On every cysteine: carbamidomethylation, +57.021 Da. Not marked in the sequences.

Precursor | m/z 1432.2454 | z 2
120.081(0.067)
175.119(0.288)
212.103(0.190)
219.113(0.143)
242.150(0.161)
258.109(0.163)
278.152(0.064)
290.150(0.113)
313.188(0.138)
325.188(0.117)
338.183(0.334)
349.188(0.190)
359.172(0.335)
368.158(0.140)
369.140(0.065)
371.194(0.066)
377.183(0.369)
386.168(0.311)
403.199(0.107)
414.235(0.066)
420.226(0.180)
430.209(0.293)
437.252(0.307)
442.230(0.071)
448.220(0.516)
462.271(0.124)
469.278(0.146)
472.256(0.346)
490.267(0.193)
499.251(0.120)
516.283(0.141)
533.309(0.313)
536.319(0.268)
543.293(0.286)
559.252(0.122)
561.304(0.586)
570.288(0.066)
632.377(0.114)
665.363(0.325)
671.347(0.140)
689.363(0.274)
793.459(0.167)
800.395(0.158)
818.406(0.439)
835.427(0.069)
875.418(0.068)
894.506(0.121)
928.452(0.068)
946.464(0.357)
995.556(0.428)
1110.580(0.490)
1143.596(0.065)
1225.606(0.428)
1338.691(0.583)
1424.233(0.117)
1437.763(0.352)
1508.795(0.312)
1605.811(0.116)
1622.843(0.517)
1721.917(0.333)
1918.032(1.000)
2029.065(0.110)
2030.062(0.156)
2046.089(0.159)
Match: ASAFALQEQPVVNAVIDDTTKEVVYR
Est. probability: 99%
PTMs: none | Elemental formula: C127H203N33O42 | Precursor error: -0.0 ppm | Share of listed intensity explained: 88% | Bond coverage: 21 of 25 | Neutral mass: 2862.476 Da | Order not shown by the fragments: A1-F4, P10-V11
Labelled peaks:
Imm-F	120.081
y1	175.119
b3-H2O	212.103
int. AF	219.113
int. LQ	242.150
int. QE	258.109
int. AFA	290.150
int. ALQ	313.188
int. QPV	325.188
y2	338.183
a4	349.188
b4-H2O	359.172
int. QEQ-H2O	368.158
int. LQE	371.194
b4	377.183
int. QEQ	386.168
y3-NH3	420.226
b5-H2O	430.209
y3	437.252
int. ALQE	442.230
b5	448.220
int. LQEQ	499.251
a6	533.309
y4	536.319
b6-H2O	543.293
b6	561.304
y5	665.363
b7-H2O	671.347
b7	689.363
y6	793.459
b8-H2O	800.395
b8	818.406
y7	894.506
b9-H2O	928.452
b9	946.464
y8	995.556
y9	1110.580
y20-NH3++	1143.596
y10	1225.606
y11	1338.691
y12	1437.763
y13	1508.795
y14-NH3	1605.811
y14	1622.843
y15	1721.917
y17	1918.032
y18-NH3	2029.065
y18-NH3 M+1	2030.062
y18	2046.089

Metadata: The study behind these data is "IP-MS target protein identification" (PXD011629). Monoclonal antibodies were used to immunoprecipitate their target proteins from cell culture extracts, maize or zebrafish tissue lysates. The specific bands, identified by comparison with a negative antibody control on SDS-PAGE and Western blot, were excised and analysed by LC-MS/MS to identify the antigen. Sample details: material: SDS-PAGE gel band of immunoprecipitate; treatment: immunoprecipitation with monoclonal antibody; extract: antibody pull-down, in-gel digest. The enzyme used for digestion was trypsin. Fragmentation method: HCD.